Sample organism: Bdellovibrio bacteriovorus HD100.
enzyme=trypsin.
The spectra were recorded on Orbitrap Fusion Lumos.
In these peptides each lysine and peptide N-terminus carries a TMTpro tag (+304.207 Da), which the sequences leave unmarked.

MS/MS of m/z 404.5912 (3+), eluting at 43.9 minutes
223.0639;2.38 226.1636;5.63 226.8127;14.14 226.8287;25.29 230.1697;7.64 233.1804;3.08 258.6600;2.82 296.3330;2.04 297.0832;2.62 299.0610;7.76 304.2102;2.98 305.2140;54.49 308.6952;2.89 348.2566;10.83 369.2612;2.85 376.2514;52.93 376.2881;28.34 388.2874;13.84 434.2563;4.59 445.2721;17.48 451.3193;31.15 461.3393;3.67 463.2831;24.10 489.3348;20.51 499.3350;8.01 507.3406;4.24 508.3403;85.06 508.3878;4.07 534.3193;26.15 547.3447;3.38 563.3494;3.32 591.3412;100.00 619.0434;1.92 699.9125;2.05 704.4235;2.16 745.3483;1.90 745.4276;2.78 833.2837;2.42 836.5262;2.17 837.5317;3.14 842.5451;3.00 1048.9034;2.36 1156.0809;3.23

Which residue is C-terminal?
Lysine, K.

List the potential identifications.
* ASAGLGK: firm

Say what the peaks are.
| m/z | ion |
|---|---|
| 226.1636 | y1++ |
| 305.2140 | intact tag |
| 348.2566 | a1 |
| 376.2514 | b1 |
| 445.2721 | b2-H2O |
| 451.3193 | y1 |
| 463.2831 | b2 |
| 508.3403 | y2 |
| 534.3193 | b3 |
| 563.3494 | a4 |
| 591.3412 | b4 |
| 704.4235 | b5 |

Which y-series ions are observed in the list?
y1 and y2.

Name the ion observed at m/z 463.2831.
The ion observed at m/z 463.2831 is b2. It represents the first 2 residues (AS), charge 1+.